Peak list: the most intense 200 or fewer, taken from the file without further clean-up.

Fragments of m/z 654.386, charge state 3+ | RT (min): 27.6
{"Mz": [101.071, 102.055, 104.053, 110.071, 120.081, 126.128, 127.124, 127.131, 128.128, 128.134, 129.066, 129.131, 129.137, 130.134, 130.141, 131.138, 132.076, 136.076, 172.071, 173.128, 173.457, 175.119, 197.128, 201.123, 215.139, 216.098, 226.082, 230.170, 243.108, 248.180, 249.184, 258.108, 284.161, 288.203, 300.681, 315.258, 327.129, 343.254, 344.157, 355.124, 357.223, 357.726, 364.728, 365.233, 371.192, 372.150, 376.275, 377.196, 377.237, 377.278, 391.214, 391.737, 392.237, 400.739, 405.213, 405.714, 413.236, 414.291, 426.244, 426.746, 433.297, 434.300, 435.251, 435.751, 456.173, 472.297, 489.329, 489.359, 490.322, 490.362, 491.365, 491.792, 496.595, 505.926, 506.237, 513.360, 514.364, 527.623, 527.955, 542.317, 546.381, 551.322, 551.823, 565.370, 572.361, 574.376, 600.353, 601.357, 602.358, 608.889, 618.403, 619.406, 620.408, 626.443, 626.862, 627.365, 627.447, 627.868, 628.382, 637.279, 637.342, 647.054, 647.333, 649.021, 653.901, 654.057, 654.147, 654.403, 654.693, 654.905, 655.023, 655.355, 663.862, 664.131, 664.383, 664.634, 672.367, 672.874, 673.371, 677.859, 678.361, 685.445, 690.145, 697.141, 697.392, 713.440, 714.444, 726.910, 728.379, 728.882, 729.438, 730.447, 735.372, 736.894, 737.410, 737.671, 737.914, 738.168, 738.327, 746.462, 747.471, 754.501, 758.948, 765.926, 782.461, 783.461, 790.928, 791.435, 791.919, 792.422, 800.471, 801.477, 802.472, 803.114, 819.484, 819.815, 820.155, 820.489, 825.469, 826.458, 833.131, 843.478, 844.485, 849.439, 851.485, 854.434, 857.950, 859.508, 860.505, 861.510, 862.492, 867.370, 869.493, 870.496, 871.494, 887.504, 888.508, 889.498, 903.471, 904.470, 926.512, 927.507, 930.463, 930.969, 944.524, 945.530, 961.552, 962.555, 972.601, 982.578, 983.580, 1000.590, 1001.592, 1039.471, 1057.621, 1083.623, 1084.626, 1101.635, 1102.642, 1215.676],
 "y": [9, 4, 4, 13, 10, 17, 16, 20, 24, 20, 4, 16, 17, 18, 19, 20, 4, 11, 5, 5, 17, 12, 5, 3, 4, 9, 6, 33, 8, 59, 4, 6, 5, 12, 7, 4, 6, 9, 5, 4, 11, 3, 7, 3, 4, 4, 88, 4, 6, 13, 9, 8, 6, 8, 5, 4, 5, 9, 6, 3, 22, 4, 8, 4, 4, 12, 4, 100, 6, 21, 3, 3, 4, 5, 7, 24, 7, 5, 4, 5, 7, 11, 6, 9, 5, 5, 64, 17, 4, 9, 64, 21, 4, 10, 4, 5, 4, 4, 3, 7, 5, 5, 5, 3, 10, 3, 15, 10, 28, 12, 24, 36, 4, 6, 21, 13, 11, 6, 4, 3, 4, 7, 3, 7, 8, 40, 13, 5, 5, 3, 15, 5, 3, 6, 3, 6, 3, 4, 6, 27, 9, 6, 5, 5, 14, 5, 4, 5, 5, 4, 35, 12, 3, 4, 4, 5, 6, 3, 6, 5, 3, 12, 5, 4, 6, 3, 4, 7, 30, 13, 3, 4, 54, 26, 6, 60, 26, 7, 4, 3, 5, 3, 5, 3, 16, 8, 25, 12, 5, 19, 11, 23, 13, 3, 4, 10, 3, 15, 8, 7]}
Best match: (+229.16)-IEQISSITNQELK(+229.16), strong
Formula: C80[13C]8H151N19[15N]2O28
Theoretical neutral mass: 1960.1247 Da
Intensity explained: 59%
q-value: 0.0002
Source protein: Intraflagellar transport protein 74 homolog (IFT74, Q96LB3)
Location: 407-419
Residues the ladder does not order: none
Assignments: 101.071 imm(Q); 102.055 imm(E); 126.128 reporter ion; 127.124 reporter ion; 127.131 reporter ion; 128.128 reporter ion; 128.134 reporter ion; 129.131 reporter ion; 129.137 reporter ion; 130.134 reporter ion; 130.141 reporter ion; 131.138 reporter ion; 173.128 IS-CO internal; 197.128 IT-H2O internal; 201.123 IS internal; 215.139 IT internal; 216.098 TN internal; 230.170 whole tag; 243.108 NQ internal; 258.108 EQ internal; 315.258 a1; 343.254 b1; 344.157 TNQ internal; 364.728 y4-H2O++; 365.233 y4-H2O++ iso1; 371.192 EQI internal; 372.150 NQE internal; 376.275 y1; 377.278 y1 iso1; 472.297 b2; 489.359 y2; 490.362 y2 iso1; 491.365 y2 iso2; 572.361 a3; 600.353 b3; 601.357 b3 iso1; 602.358 b3 iso2; 618.403 y3; 619.406 y3 iso1; 620.408 y3 iso2; 685.445 a4; 713.440 b4; 714.444 b4 iso1; 729.438 y4-NH3; 730.447 y4-NH3 iso1; 746.462 y4; 747.471 y4 iso1; 782.461 b5-H2O; 783.461 b5-H2O iso1; 800.471 b5; 801.477 b5 iso1; 843.478 y5-NH3; 844.485 y5-NH3 iso1; 859.508 a6; 860.505 y5; 861.510 y5 iso1; 869.493 b6-H2O; 870.496 b6-H2O iso1; 871.494 b6-H2O iso2; 887.504 b6; 888.508 b6 iso1; 944.524 y6-NH3; 945.530 y6-NH3 iso1; 961.552 y6; 962.555 y6 iso1; 982.578 b7-H2O; 983.580 b7-H2O iso1; 1000.590 b7; 1001.592 b7 iso1; 1083.623 b8-H2O; 1084.626 b8-H2O iso1; 1101.635 b8; 1102.642 b8 iso1; 1215.676 b9

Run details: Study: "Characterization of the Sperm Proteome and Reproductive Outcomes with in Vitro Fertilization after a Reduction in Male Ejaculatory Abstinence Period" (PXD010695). The sample was prepared from Homo sapiens. Sample details: material: sperm from semen; clinical group: normal. Digestion: trypsin. Recorded with HCD fragmentation (instrument: Orbitrap Fusion).